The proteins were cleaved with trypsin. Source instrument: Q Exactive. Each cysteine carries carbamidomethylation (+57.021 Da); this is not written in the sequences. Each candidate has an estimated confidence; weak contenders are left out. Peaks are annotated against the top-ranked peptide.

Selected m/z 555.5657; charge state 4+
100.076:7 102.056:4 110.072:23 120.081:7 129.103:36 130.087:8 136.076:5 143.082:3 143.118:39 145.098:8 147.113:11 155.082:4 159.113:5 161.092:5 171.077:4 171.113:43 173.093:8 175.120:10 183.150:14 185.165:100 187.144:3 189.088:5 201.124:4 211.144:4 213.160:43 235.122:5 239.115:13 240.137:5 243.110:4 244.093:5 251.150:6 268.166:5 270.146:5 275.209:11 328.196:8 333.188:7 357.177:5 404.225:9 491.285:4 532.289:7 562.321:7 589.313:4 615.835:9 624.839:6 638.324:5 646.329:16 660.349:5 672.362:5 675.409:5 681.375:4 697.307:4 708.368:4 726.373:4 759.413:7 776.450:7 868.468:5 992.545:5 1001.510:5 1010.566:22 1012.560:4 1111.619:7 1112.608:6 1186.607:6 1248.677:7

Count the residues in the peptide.
Peptide length = 21 residues.

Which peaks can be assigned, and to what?
y1 +K 147.113; y2 +K 275.209; y4 +SE 491.285; y5 +A 562.321; y6 +L 675.409; y7 +T 776.450; y9 +PH 1010.566; y10 +T 1111.619; y11 +H 1248.677; y11^2 624.839; y12^2 +I 681.375; y16^2 868.468; b2 +VI 213.160; y1-H2O 129.103; y1-NH3 130.087; y7-NH3 759.413; y9-H2O 992.545; y11-H2O^2 615.835; a2 185.165; int(VA-CO) 143.118; int(AT-CO) 145.098; int(AT-H2O) 155.082; int(TS-CO) 161.092; int(TS-H2O) 171.077; int(VA) 171.113; int(AT) 173.093; int(TS) 189.088; int(SL) 201.124; int(HT) 239.115; int(IH) 251.150; imm(E) 102.056; imm(H) 110.072

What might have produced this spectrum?
1. VIVATSSSLIHTPHTLASEKK (99%)

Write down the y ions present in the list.
y1, y2, y4, y5, y6, y7, y9, y10, y11, y12 and y16.